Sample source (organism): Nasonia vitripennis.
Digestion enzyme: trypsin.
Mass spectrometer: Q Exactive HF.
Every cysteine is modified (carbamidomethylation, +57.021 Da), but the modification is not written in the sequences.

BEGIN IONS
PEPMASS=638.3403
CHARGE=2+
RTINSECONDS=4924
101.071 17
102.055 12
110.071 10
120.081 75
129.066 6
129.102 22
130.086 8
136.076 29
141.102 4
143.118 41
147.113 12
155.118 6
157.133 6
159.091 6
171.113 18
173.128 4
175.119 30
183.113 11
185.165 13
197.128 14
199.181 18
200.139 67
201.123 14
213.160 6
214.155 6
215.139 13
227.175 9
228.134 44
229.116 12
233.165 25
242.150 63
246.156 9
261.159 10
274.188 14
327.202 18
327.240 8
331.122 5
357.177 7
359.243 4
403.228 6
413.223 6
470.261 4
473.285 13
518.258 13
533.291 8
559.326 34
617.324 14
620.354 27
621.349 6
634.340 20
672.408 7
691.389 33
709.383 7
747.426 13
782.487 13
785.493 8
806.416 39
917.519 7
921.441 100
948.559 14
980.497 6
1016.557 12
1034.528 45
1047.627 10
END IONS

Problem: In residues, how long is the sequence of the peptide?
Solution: It has 12 residues.

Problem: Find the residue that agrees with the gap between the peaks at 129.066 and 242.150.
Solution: Subtraction gives 113.084, which matches the residue mass of leucine or isoleucine (L/I) (113.084).

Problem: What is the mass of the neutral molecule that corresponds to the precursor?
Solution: The value is 1274.666 Da, the product of (m/z − 1.00728) and 2.

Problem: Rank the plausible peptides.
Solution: AGLLDDAFNLAR, 99%

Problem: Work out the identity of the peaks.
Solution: 175.12 = y_1 | 246.16 = y_2 | 359.24 = y_3 | 473.29 = y_4 | 620.35 = y_5 | 691.39 = y_6 | 806.42 = y_7 | 921.44 = y_8 | 1034.53 = y_9 | 129.07 = b_2 | 242.15 = b_3 | 470.26 = b_5 | 101.07 = a_2 | 214.16 = a_3 | 143.12 = internal GL-28 | 171.11 = internal GL | 199.18 = internal LL-28 | 200.14 = internal NL-28 | 227.18 = internal LL | 228.13 = internal NL | 120.08 = imm F